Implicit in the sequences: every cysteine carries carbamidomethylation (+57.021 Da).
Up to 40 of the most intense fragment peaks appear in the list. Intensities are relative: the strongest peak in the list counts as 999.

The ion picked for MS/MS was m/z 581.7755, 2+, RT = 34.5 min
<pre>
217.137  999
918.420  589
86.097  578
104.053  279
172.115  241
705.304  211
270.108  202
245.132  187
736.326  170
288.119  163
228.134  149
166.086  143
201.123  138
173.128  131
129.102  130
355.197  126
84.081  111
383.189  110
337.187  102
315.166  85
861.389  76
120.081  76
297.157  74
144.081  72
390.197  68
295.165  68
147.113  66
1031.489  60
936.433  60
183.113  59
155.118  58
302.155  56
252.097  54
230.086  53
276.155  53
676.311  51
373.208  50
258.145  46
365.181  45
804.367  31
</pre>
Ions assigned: 217.14 a2 | 918.42 y9 | 86.10 immonium L/I | 104.05 immonium M | 705.30 y6 | 245.13 b2 | 228.13 internal LGG | 129.10 y1-H2O | 84.08 immonium K-NH3 | 861.39 y8 | 390.20 y3 | 147.11 y1 | 1031.49 y10 | 302.16 b3 | 276.16 y2 | 258.15 y2-H2O | 804.37 y7
Ranked matches:
- MLGGVGEENEK, very high, 99%
Mods: none; Molecular formula: C47H79N13O19S; Calculated mass: 1161.5336 Da; Share of listed intensity explained: 61%; Bonds covered: 8 of 10; Observed mass: 1161.536 Da; Residues whose order the peaks leave open: G6-E8

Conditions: The sample originates from Homo sapiens. Sample conditions: material: peripheral blood mononuclear cell nuclear extract; treatment: none (nuclear proteome); extract: nuclear extract, FASP digest; method: label-free, SAX fractionation; fraction: SAX pH 6. The spectra were recorded with HCD fragmentation.